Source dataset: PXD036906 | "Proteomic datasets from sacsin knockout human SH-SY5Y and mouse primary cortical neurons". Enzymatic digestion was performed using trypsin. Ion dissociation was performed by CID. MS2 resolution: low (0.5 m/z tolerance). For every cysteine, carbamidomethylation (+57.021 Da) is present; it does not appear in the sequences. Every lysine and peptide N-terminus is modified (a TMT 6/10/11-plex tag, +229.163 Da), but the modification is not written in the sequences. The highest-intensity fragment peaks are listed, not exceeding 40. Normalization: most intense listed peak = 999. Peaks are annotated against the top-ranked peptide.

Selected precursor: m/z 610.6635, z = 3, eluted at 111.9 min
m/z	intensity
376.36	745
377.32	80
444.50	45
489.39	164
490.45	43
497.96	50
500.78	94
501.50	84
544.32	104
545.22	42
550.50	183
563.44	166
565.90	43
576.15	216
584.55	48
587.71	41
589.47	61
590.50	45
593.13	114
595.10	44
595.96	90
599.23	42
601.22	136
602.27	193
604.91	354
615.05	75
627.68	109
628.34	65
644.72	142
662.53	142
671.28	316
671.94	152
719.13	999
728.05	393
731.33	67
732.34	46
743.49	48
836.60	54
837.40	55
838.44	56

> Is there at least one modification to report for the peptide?
None to report.

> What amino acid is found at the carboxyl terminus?
Lysine, symbol K.

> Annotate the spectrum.
376.36 = y1+ | 377.32 = y1+ isotope | 489.39 = y2+ | 490.45 = y2+ isotope | 497.96 = b6++ | 563.44 = b7++ | 604.91 = precursor-H2O+++ | 627.68 = b8++ | 671.28 = b9++ | 719.13 = b10-H2O++ or y10++ | 728.05 = b10++ | 836.60 = y5+

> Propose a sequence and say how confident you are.
YLPEDFMESLK
ID confidence: 0.99

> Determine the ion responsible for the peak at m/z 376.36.
The annotation at m/z 376.36 is y1+, which stands for the last residue (K), charge 1+.

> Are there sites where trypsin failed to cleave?
It has none.

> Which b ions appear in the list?
b6, b7, b8, b9 and b10.